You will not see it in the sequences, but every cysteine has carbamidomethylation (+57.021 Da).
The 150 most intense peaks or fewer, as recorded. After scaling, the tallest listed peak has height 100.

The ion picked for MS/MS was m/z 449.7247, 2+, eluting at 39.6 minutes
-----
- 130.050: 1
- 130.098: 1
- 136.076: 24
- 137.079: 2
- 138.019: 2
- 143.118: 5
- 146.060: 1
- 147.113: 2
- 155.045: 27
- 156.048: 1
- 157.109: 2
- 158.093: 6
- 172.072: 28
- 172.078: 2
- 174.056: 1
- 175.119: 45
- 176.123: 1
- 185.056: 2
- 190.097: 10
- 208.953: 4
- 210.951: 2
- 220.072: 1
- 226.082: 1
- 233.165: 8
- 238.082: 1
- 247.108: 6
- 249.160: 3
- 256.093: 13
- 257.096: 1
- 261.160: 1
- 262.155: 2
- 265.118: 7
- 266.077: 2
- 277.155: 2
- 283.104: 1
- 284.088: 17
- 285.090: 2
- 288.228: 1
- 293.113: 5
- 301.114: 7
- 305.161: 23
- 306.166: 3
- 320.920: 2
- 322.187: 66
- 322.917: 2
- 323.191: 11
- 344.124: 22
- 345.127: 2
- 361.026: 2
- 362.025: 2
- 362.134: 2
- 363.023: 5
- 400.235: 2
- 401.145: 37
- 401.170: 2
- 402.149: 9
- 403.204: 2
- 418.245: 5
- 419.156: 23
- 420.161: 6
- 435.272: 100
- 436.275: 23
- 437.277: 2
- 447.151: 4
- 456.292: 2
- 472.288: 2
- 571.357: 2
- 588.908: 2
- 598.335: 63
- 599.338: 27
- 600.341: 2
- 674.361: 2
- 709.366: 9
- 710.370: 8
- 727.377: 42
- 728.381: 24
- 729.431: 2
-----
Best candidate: GNEYIFR
Conf.: low
Competing matches: GNEYLFR [low]
These differ only by I and L, which have the same mass.
Measured neutral mass: 897.435 Da
Identified fragments under the best match:
ion	m/z
imm. Y	136.076
imm. Y 13C	137.079
b2-NH3+	155.045
b2-NH3+ 13C	156.048
y1-H2O+	157.109
y1-NH3+	158.093
b2+	172.072
y1+	175.119
y1+ 13C	176.123
int(IF-CO)	233.165
int(YI-CO)	249.160
int(IF)	261.160
int(EY-CO)	265.118
int(YI)	277.155
b3-H2O+	283.104
b3-NH3+	284.088
b3-NH3+ 13C	285.090
int(EY)	293.113
b3+	301.114
y2-NH3+	305.161
y2-NH3+ 13C	306.166
y2+	322.187
y2+ 13C	323.191
y3-NH3+	418.245
y3+	435.272
y3+ 13C	436.275
y3+ 13C2	437.277
b4-NH3+	447.151
y4+	598.335
y4+ 13C	599.338
y4+ 13C2	600.341
y5-H2O+	709.366
y5-H2O+ 13C	710.370
y5+	727.377
y5+ 13C	728.381

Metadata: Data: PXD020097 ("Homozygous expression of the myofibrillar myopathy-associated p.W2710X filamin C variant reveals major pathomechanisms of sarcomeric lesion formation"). The biological source of the sample is Mus musculus. Proteins were cut into peptides with trypsin. For these measurements the instrument was Q Exactive.